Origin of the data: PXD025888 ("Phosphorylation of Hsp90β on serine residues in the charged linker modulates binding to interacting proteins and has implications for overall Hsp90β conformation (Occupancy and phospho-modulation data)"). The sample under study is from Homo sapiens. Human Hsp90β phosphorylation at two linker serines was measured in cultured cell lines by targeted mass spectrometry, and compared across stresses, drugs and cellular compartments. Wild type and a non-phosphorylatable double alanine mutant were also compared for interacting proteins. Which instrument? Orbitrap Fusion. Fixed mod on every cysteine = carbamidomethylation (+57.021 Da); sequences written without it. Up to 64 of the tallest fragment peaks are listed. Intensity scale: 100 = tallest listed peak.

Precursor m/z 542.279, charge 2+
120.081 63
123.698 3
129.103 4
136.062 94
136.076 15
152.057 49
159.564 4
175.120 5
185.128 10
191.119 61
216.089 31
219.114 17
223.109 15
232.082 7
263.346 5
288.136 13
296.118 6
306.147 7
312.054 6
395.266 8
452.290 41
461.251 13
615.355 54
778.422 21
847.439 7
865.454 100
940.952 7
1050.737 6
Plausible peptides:
1) AFSYYGPLR[+10.0083]	0.99
PTMs: a heavy SILAC label on R9; Molecular formula: C46[13C]6H72N8[15N]4O13; Monoisotopic mass: 1082.5424 Da; Intensity explained: 62%; Bonds covered: 6 of 8; Observed mass: 1082.543 Da; Stretches of unproven order: A1-F2, P7-L8
Explained peaks:
120.081 → immonium F
136.076 → immonium Y
185.128 → y1
191.119 → a2
219.114 → b2
288.136 → b3-H2O
306.147 → b3
395.266 → y3
452.290 → y4
615.355 → y5
778.422 → y6
847.439 → y7-H2O
865.454 → y7